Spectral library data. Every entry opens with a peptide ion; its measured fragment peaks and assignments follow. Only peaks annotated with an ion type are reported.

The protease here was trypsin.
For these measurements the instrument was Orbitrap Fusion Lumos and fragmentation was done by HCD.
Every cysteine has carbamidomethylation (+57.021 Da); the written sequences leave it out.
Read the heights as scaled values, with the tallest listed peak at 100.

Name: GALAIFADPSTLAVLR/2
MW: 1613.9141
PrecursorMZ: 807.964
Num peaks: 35
120.081 14 immonium F
143.118 10 int(AV-CO)
157.134 8 int(AL-CO)
171.113 5 int(AV)
175.119 11 y1
185.129 7 int(AL)
187.145 9 int(TL-CO)
197.129 14 int(TL-H2O)
214.156 3 a3
215.140 4 int(TL)
233.166 7 int(IF-CO)
242.151 47 b3
261.160 5 int(IF)
285.193 18 a4
286.141 2 int(PST)
288.204 4 y2
298.214 2 int(LAI)
313.188 71 b4
332.198 3 int(AIF)
334.141 4 int(FAD)
387.273 3 y3
398.278 11 a5
403.235 2 int(AIFA)
426.273 13 b5
447.226 2 int(IFAD)
458.310 3 y4
545.347 3 a6
571.395 2 y5
573.341 4 b6
856.528 100 y8
971.555 27 y9
1042.593 33 y10
1189.661 55 y11
1302.745 13 y12
1373.783 3 y13
Estimated confidence: confident

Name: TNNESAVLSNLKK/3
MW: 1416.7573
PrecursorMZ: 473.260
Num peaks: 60
102.055 4 immonium E
129.103 35 y1-H2O
130.087 13 y1-NH3
131.082 5 int(SA-CO)
147.113 20 y1
159.077 4 int(SA)
173.129 5 int(LS-CO)
185.165 16 int(VL-CO)
188.104 7 a2
198.088 10 b2-H2O
199.072 19 b2-NH3
201.124 6 int(LS)
202.083 10 int(SN)
213.161 6 int(VL)
216.099 50 b2
226.083 11 int(NE-H2O)
229.094 10 int(NN)
242.187 8 int(LK)
244.094 23 int(NE)
258.146 5 int(SAV)
275.209 16 y2
295.188 9 y5++
313.115 14 b3-NH3
315.168 14 int(LSN)
330.142 5 b3
331.126 6 int(NES)
351.730 19 y6++
358.137 6 int(NNE)
388.293 9 y3
401.264 11 y7++
402.164 4 int(NESA)
428.252 7 int(LSNL)
436.784 8 y8++
442.158 4 b4-NH3
459.185 6 b4
480.300 15 y9++
502.337 17 y4
528.207 6 b5-H2O
535.816 7 y10-H2O++
544.821 7 y10++
546.216 4 b5
571.359 4 y5-H2O
572.344 5 y5-NH3
589.369 96 y5
593.330 6 y11-NH3++
599.245 16 b6-H2O
600.231 13 b6-NH3
601.843 20 y11++
617.255 15 b6
650.351 10 y12-NH3++
658.864 8 y12++
659.365 8 y12++ M+1
684.443 5 y6-H2O
698.313 5 b7-H2O
699.298 9 b7-NH3
702.453 100 y6
716.325 7 b7
801.521 32 y7
872.559 19 y8
959.591 28 y9
Estimated confidence: confident

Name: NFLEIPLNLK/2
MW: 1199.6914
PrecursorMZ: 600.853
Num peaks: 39
86.097 19 immonium L/I
87.056 1 a1
120.081 22 immonium F
129.103 4 y1-H2O
130.087 1 y1-NH3
147.113 3 y1
183.150 1 int(IP-CO)
200.140 2 int(LN-CO)
211.145 1 int(IP)
215.140 4 int(LE-CO)
228.135 2 int(LN)
233.166 6 int(FL-CO)
234.125 100 a2
243.135 9 int(LE)
245.093 3 b2-NH3
260.198 2 y2
261.161 3 int(FL)
262.120 38 b2
325.189 9 int(PLN)
356.220 2 int(LEI)
357.193 4 b3-H2O
357.216 2 y3-NH3
358.178 5 b3-NH3
374.242 7 y3
375.205 32 b3
390.204 3 int(FLE)
438.273 6 int(IPLN)
476.253 1 a4
487.221 3 b4-NH3
487.326 2 y4
504.248 11 b4
567.354 4 y5-NH3
584.379 65 y5
592.346 2 prec-NH3++
617.331 1 b5
697.464 25 y6
808.494 6 y7-H2O
826.507 35 y7
939.590 40 y8
Estimated confidence: confident

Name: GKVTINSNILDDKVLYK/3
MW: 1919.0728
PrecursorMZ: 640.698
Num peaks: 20
129.103 100 y1-H2O
130.087 11 y1-NH3
136.076 69 immonium Y
147.113 26 y1
169.098 8 b2-NH3
186.125 56 b2
267.183 14 b3-H2O
285.194 18 b3
310.178 15 y2
369.215 14 b4-NH3
423.263 8 y3
711.387 20 y12++
765.453 9 y6
767.927 15 y13++
814.444 17 b8
818.454 35 y14++
867.988 37 y15++
880.479 24 y7
927.529 10 b9
993.564 30 y8
Estimated confidence: confident

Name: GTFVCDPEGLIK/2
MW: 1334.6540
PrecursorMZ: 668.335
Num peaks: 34
102.055 3 immonium E
120.081 100 immonium F
129.103 27 y1-H2O
130.087 6 y1-NH3
131.082 6 a2
133.043 6 immonium C(cam)
141.066 4 b2-H2O
143.118 4 int(GL-CO)
147.113 13 y1
159.077 5 b2
171.113 2 int(GL)
219.150 29 int(FV-CO)
221.129 3 int(TF-CO)
227.103 3 int(PE)
247.145 7 int(FV)
249.124 3 int(TF)
260.107 2 int(VC)
260.198 8 y2
276.066 6 int(CD)
284.125 5 int(PEG)
288.135 66 b3-H2O
306.146 7 b3
377.220 5 a4
397.210 8 int(PEGL)
405.215 5 b4
430.304 10 y4
466.233 3 y8++
510.294 5 int(PEGLI)
656.400 61 y6
771.426 18 y7
914.432 3 y8-NH3
931.457 44 y8
1030.525 16 y9
1177.593 3 y10
Estimated confidence: confident

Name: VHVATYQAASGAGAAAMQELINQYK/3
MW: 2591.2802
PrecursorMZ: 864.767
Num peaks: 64
110.072 9 immonium H
129.102 24 y1-H2O
130.087 16 y1-NH3
136.076 38 immonium Y
147.113 33 y1
200.103 8 int(QA)
237.135 20 b2
243.109 8 int(NQ)
258.109 13 int(QE)
260.107 13 int(MQ)
265.119 11 int(TY)
292.130 10 int(YQ)
310.177 42 y2
336.204 18 b3
371.194 8 int(QEL)
389.150 10 int(MQE)
400.209 10 b7++
407.242 9 b4
420.225 7 y3-H2O
421.210 9 y3-NH3
435.729 20 b8++
438.236 18 y3
471.247 17 b9++
509.275 8 y8-H2O++
534.269 19 b11-H2O++
535.255 16 y4-NH3
543.274 8 b11++
552.280 100 y4
578.793 14 b12++
598.300 13 b13-H2O++
607.304 42 b13++
633.817 15 b14-H2O++
642.822 39 b14++
665.363 48 y5
669.337 14 b15-H2O++
671.351 10 b6
678.341 37 b15++
704.854 11 b16-H2O++
713.860 23 b16++
778.448 39 y6
799.411 27 b7
843.412 7 b18++
870.449 29 b8
907.490 49 y7
907.931 23 b19++
941.485 38 b9
964.471 7 b20++
1010.507 9 b10-H2O
1018.524 24 y8-NH3
1028.516 17 b10
1035.550 61 y8
1067.532 8 b11-H2O
1085.541 9 b11
1156.579 24 b12
1166.591 64 y9
1213.599 13 b13
1220.605 8 y10-NH3
1237.627 59 y10
1284.637 19 b14
1308.666 33 y11
1355.675 14 b15
1379.698 8 y12
1426.709 16 b16
1436.725 15 y13
Estimated confidence: confident